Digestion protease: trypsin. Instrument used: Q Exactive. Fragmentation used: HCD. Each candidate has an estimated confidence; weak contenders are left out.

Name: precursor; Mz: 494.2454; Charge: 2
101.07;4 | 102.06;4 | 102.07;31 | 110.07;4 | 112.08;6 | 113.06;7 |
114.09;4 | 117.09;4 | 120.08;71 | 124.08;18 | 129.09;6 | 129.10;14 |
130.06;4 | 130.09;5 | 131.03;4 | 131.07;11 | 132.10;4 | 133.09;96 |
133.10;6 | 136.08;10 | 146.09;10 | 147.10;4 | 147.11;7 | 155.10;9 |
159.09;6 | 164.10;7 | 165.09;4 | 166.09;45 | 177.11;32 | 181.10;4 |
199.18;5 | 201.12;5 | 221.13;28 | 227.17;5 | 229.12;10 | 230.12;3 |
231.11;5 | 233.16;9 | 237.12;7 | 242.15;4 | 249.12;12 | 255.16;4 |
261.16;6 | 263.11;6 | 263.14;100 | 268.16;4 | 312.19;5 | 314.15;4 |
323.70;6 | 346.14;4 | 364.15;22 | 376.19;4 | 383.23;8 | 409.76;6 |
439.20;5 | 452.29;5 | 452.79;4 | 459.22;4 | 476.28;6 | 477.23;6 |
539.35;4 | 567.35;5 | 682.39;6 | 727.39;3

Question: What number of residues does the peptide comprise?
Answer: The peptide has 8 residues.

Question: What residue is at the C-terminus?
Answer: F, phenylalanine.

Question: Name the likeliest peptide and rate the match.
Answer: TFDLFTPF
Match confidence: fairly confident

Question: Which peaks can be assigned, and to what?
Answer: 120.08: imm F; 166.09: y1; 221.13: a2; 231.11: b2-H2O; 249.12: b2; 263.14: y2; 346.14: b3-H2O; 364.15: b3; 376.19: FDL internal; 459.22: b4-H2O; 477.23: b4